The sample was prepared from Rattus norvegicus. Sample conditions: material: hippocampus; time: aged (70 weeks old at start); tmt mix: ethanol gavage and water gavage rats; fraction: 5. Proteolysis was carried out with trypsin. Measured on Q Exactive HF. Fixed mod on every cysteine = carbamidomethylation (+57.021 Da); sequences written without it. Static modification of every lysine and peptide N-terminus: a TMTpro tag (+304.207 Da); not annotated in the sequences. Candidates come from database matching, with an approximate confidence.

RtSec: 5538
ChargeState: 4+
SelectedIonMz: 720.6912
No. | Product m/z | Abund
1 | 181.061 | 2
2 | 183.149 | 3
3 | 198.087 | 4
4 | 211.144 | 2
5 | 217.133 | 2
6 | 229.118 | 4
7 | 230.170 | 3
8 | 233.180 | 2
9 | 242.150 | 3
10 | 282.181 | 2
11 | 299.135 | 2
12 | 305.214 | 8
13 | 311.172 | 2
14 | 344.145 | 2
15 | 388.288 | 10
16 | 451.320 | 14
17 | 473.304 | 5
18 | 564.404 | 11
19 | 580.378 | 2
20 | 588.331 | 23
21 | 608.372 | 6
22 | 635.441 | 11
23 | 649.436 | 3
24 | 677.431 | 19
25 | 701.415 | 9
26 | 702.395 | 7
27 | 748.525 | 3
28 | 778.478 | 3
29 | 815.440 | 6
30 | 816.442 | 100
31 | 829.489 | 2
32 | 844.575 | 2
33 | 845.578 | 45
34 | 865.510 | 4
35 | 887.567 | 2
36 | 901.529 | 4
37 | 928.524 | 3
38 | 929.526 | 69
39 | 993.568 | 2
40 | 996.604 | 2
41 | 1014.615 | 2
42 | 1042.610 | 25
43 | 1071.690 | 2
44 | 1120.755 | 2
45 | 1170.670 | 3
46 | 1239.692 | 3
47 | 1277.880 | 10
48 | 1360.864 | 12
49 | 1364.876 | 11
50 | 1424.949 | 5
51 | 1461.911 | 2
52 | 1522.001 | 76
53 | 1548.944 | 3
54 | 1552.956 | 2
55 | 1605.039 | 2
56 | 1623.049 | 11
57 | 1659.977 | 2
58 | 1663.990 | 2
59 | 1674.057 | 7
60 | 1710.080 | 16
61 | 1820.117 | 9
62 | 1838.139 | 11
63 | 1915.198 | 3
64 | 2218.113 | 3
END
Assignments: [(451.320, "y1 +K"), (564.404, "y2 +L"), (635.441, "y3 +A"), (748.525, "y4 +L"), (845.578, "y5 +P"), (1277.880, "y6 +K"), (1424.949, "y7 +F"), (1522.001, "y8 +P"), (1623.049, "y9 +T"), (1710.080, "y10 +S"), (1838.139, "y11 +Q"), (473.304, "b2 +PA"), (588.331, "b3 +D"), (701.415, "b4 +L"), (816.442, "b5 +D"), (929.526, "b6 +L"), (1042.610, "b7 +I"), (1170.670, "b8 +Q"), (1605.039, "y9-H2O"), (1820.117, "y11-H2O"), (1239.692, "b9-H2O"), (901.529, "a6"), (1014.615, "a7"), (183.149, "int. PL-CO"), (211.144, "int. PL"), (229.118, "int. DL"), (242.150, "int. IQ"), (282.181, "int. PLA"), (344.145, "int. DLD"), (580.378, "int. FK"), (677.431, "int. PFK"), (778.478, "int. TPFK"), (887.567, "int. PFKPL"), (305.214, "intact tag")]
Assignment: PADLDLIQSTPFKPLALK - very high
Modifications: only the fixed ones; Calculated mass: 2878.7354 Da; Precursor error: +0.1 ppm; Cleavages seen: 16 of 17; Neutral mass: 2878.736 Da